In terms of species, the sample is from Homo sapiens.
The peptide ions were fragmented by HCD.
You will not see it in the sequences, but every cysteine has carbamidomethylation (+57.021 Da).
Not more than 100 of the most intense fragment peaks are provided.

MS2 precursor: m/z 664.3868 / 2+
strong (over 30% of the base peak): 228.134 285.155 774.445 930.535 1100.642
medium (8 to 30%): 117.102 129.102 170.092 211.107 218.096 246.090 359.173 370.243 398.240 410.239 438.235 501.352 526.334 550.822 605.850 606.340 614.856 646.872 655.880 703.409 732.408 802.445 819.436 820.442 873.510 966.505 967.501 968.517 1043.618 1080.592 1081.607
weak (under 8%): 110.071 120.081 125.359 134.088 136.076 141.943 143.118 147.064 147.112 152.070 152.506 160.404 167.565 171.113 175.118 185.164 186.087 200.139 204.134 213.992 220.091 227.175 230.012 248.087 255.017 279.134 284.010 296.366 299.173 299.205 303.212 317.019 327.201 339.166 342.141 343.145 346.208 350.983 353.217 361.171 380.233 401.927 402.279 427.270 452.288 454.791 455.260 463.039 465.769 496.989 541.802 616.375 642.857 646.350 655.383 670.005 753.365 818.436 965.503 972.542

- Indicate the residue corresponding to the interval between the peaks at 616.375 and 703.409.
  The two peaks differ by 87.034; this matches serine (S), residue mass 87.032.

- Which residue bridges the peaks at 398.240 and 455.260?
  A gap of 57.020 fits glycine (G), residue mass 57.021.

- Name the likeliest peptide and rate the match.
  VQGLGVASDVVRK - almost certain

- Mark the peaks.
  147.112 y1 | 303.212 y2 | 402.279 y3 | 501.352 y4 | 616.375 y5 | 703.409 y6 | 774.445 y7 | 873.510 y8 | 930.535 y9 | 465.769 y9^2 | 1043.618 y10 | 1100.642 y11 | 550.822 y11^2 | 614.856 y12^2 | 228.134 b2 | 285.155 b3 | 398.240 b4 | 455.260 b5 | 129.102 y1-H2O | 605.850 y12-H2O^2 | 606.340 y12-NH3^2 | 211.107 b2-NH3 | 380.233 b4-H2O | 438.235 b5-NH3 | 200.139 a2 | 370.243 a4 | 655.383 parent-H2O^2 | 655.880 parent-NH3^2 | 143.118 internal-GL-CO | 171.113 internal-GL | 186.087 internal-QG | 299.173 internal-QGL | 327.201 internal-GLGV

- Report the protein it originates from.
  Glypican-1 (GPC1, P35052), residues 224 to 236.

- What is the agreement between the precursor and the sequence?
  A theoretical m/z of 664.3883 puts the error at -2.2 ppm.

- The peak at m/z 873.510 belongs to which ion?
  The peak at m/z 873.510 is assigned to y8, which represents the last 8 residues (VASDVVRK), charge 1+.

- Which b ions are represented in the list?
  b2, b3, b4 and b5.